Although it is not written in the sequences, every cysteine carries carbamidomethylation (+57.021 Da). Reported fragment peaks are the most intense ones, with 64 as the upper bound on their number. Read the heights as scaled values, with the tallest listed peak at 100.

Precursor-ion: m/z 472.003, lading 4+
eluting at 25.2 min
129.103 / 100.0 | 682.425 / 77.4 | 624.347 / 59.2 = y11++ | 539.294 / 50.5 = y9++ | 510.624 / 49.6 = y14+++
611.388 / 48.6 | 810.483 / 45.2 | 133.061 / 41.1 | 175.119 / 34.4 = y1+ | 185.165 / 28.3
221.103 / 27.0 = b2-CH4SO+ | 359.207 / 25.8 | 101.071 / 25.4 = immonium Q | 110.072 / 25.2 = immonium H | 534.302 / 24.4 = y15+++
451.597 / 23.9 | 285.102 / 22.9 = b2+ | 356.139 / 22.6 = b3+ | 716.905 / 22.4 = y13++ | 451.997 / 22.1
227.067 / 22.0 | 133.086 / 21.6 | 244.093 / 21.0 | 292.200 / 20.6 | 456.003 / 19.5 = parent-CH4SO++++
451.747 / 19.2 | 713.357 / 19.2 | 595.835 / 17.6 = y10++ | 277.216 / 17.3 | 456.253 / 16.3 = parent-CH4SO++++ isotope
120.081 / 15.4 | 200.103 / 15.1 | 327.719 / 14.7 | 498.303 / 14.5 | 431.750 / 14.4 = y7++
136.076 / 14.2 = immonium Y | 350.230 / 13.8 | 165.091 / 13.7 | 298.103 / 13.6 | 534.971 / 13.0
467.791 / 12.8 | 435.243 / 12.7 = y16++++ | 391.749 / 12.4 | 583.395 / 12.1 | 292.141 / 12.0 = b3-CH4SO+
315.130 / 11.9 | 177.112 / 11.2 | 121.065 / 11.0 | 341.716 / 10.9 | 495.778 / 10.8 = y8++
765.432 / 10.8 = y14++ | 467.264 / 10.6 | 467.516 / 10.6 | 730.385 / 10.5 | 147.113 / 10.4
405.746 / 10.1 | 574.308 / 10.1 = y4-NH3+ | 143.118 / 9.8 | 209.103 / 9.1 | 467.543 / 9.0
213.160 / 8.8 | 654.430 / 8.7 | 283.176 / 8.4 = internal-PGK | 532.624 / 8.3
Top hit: M[Oxidation]HAPGKGLSQSALPYRR (confidence 0.99)
Modifications: oxidation on M1; Calculated mass: 1883.9788 Da; Cleavages seen: 10 of 16; Source protein: Small ribosomal subunit protein uS15 (RPS13, P62277); Protein positions: 4-20

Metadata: Sample from Homo sapiens. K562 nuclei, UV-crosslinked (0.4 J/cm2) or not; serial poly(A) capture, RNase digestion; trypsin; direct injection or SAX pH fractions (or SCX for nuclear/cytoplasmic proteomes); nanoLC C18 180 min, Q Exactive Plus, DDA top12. Sample conditions: strain: K562; material: nuclear fraction; extract: total protein; method: nanoLC-MS/MS Q Exactive Plus, data-dependent; fraction: unfractionated. Cleavage enzyme: trypsin. Fragmentation was done with HCD.